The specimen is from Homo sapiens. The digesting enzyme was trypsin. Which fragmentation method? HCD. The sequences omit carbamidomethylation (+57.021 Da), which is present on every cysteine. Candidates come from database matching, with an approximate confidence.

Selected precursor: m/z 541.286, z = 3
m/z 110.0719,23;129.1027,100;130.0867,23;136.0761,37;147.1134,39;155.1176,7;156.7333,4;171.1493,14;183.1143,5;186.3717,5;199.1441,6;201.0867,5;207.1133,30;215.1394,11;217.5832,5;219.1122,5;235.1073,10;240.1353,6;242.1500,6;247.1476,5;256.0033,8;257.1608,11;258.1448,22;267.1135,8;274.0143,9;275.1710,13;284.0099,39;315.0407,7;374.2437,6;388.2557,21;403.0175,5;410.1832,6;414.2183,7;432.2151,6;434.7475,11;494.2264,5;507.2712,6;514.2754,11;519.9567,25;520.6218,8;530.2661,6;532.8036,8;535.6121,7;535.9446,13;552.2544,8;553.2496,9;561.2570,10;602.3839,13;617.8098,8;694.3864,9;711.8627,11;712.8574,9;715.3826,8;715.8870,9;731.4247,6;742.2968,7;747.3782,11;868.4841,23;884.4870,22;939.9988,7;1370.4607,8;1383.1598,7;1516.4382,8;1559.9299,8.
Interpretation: KAYM[Oxidation]LMHETILQK
Certainty: possible, 50%
Could also be: KAYMLM[Oxidation]HETILQK (possible, 50%)
The site of the modification is ambiguous.
Protein's organism: Homo sapiens
Observed mass: 1620.836 Da
Peak assignments, taking the likeliest candidate: H immonium = 110.0719, y1-18 = 129.1027, y1-17 = 130.0867, Y immonium = 136.0761, y1 = 147.1134, b2-17 = 183.1143, y2-18 = 257.1608, y2-17 = 258.1448, y2 = 275.1710, y3 = 388.2557, y7^2 = 434.7475, parent-64^3 = 519.9567, parent-17^3 = 535.6121, parent-17^3 M+1 = 535.9446, b9-18^2 = 552.2544, b9^2 = 561.2570, y5 = 602.3839, b10^2 = 617.8098, y11^2 = 711.8627, y12-64^2 = 715.3826, y12-64^2 M+1 = 715.8870, y6 = 731.4247, y12^2 = 747.3782, y7 = 868.4841